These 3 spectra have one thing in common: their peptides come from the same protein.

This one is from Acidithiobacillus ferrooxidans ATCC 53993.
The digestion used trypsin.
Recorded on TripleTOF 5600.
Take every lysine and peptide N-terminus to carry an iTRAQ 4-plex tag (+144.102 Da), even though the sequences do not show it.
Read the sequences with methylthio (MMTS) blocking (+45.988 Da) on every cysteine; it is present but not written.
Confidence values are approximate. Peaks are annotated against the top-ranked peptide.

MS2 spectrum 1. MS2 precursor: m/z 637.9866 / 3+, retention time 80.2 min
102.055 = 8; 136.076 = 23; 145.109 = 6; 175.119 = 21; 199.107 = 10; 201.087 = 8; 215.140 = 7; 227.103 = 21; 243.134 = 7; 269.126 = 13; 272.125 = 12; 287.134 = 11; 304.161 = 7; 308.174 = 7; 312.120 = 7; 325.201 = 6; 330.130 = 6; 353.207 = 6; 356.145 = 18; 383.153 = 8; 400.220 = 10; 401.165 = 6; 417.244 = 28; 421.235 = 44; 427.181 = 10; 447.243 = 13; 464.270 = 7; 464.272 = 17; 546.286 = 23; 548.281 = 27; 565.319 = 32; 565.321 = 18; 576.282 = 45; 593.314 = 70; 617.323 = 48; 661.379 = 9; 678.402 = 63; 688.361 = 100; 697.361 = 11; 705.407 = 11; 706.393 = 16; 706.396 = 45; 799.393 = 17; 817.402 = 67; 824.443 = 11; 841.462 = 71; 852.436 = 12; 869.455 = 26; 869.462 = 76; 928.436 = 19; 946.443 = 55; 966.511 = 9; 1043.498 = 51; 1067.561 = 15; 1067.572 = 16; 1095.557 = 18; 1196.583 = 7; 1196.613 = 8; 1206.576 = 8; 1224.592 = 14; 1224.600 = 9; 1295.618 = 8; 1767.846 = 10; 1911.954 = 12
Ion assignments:
ion	m/z
immonium E	102.055
immonium Y	136.076
tag ion	145.109
y1	175.119
internal PE-28	199.107
internal EA	201.087
internal EL-28	215.140
internal PE	227.103
internal EL	243.134
internal EAA	272.125
y2-17	287.134
y2	304.161
b1	308.174
internal EEA-18	312.120
internal EEA	330.130
internal PEE	356.145
y3-17	400.220
internal EEAA	401.165
y3	417.244
internal PEEA	427.181
b2-17	447.243
b2	464.272
y4	546.286
b7(2+)	548.281
a3	565.321
b3-17	576.282
b3	593.314
y5	617.323
a4	678.402
y6	688.361
b4	706.396
y7-18	799.393
y7	817.402
a5	841.462
b5-17	852.436
b5	869.462
y8-18	928.436
y8	946.443
b6	966.511
y9	1043.498
a7	1067.561
b7	1095.557
b8	1224.600
p	1911.954
Candidate peptides:
1. YRELYPEEAAELER	99%

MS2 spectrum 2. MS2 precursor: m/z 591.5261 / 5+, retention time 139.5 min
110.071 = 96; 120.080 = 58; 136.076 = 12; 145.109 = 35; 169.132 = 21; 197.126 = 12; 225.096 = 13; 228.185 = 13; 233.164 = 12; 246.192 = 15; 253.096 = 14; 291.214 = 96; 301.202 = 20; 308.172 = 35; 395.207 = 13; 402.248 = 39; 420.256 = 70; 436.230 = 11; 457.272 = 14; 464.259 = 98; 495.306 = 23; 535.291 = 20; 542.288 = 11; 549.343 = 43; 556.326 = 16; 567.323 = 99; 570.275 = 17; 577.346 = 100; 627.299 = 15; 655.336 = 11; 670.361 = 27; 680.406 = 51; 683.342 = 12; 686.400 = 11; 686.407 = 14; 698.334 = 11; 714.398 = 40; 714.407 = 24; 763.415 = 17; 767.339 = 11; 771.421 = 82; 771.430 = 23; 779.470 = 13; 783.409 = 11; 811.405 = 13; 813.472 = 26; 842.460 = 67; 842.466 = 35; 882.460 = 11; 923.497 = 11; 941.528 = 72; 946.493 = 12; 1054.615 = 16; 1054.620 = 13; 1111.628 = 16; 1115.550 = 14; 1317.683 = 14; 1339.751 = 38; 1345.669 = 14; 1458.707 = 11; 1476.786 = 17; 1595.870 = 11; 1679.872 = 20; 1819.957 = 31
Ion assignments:
ion	m/z
immonium H	110.071
immonium F	120.080
immonium Y	136.076
tag ion	145.109
y1	291.214
b1	308.172
y2-18	402.248
y2	420.256
b3	464.259
b10(2+)	556.326
y3	567.323
b4	577.346
y4	680.406
a5	686.407
b5	714.407
b6	771.430
y5	779.470
b7	842.466
b8	941.528
b18-18(2+)	946.493
b9	1054.615
b10	1111.628
b12	1339.751
b13	1476.786
Candidate peptides:
1. YVGLHGAVIGIDHFGASAPAPVLFEK	99%

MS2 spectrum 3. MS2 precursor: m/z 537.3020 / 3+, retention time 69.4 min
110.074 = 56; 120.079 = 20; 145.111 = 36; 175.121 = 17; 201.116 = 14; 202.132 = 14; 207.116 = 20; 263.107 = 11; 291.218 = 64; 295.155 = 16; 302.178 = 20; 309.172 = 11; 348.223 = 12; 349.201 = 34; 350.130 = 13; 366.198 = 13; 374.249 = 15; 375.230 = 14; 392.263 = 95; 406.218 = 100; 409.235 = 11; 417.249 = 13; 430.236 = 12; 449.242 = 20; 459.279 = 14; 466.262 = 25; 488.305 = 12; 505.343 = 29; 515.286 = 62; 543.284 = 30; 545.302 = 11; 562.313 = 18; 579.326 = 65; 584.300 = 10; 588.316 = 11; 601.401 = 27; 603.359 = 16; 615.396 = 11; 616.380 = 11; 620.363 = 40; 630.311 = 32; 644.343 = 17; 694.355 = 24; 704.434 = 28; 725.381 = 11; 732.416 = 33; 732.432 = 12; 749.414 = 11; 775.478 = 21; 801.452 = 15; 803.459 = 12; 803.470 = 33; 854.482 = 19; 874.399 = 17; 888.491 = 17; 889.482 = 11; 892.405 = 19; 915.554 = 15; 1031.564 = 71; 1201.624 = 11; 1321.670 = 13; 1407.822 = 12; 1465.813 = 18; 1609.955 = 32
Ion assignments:
ion	m/z
immonium H	110.074
tag ion	145.111
y1	175.121
y2-17	295.155
y3	409.235
y4	466.262
y5-17	562.313
y5	579.326
y6	694.355
a3	704.434
b3	732.432
a4	775.478
b4	803.470
b6	1031.564
Candidate peptides:
1. WKEAIDIGPHR	98%

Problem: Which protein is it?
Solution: Transketolase (tkt-2, B7JBD0).

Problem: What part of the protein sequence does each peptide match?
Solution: YRELYPEEAAELER (313-326), WKEAIDIGPHR (389-399), YVGLHGAVIGIDHFGASAPAPVLFEK (623-648).

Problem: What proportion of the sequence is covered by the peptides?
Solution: Coverage 8% (51/663 residues).